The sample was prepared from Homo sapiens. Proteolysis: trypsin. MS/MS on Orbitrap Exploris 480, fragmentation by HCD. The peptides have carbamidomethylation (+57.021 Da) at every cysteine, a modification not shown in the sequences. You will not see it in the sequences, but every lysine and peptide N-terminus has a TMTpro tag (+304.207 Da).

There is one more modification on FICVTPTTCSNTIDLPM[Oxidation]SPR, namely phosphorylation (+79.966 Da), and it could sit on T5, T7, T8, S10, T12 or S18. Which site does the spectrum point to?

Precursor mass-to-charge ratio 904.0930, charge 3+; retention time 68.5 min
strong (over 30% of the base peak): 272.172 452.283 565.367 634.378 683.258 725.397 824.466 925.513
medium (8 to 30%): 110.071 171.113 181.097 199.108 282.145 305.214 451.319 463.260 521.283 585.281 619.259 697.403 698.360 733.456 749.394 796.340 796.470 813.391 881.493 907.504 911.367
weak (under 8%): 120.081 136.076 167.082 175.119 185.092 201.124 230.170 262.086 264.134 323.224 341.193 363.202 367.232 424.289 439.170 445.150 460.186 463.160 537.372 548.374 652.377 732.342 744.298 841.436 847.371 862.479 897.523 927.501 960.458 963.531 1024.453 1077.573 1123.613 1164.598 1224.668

The site of modification is S18; the peptide is FICVTPTTCSNTIDLPM[Oxidation]S[Phospho]PR. Modification at S18 explains y(5) at 683.258, y(6) at 796.340 and y(7) at 911.367; modification at T12 does not. Ion(s) y(5) at 683.258, y(6) at 796.340 and y(7) at 911.367: match for S18, no match for S10. Looking at y(5) at 683.258, y(6) at 796.340 and y(7) at 911.367, the match is with S18, not with T8.

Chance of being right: 99%
Annotated peaks:
| m/z | ion |
|---|---|
| 120.081 | F immonium |
| 171.113 | internal TP-CO |
| 175.119 | y(1) |
| 181.097 | internal TP-H2O |
| 199.108 | internal TP |
| 201.124 | internal VT |
| 262.086 | internal TC |
| 272.172 | y(2) |
| 305.214 | tag ion |
| 341.193 | y(3)-H3PO4 |
| 424.289 | a(1) |
| 439.170 | y(3) |
| 452.283 | b(1) |
| 460.186 | internal PTTC |
| 463.160 | internal TCSN |
| 537.372 | a(2) |
| 565.367 | b(2) |
| 585.281 | y(5)-H3PO4 |
| 619.259 | y(5)-CH4SO |
| 683.258 | y(5) |
| 697.403 | a(3) |
| 698.360 | y(6)-H3PO4 |
| 725.397 | b(3) |
| 732.342 | y(6)-CH4SO |
| 796.340 | y(6) |
| 796.470 | a(4) |
| 813.391 | y(7)-H3PO4 |
| 824.466 | b(4) |
| 847.371 | y(7)-CH4SO |
| 897.523 | a(5) |
| 907.504 | b(5)-H2O |
| 911.367 | y(7) |
| 925.513 | b(5) |
| 960.458 | y(8)-CH4SO |
| 1024.453 | y(8) |
| 1123.613 | b(7) |
| 1224.668 | b(8) |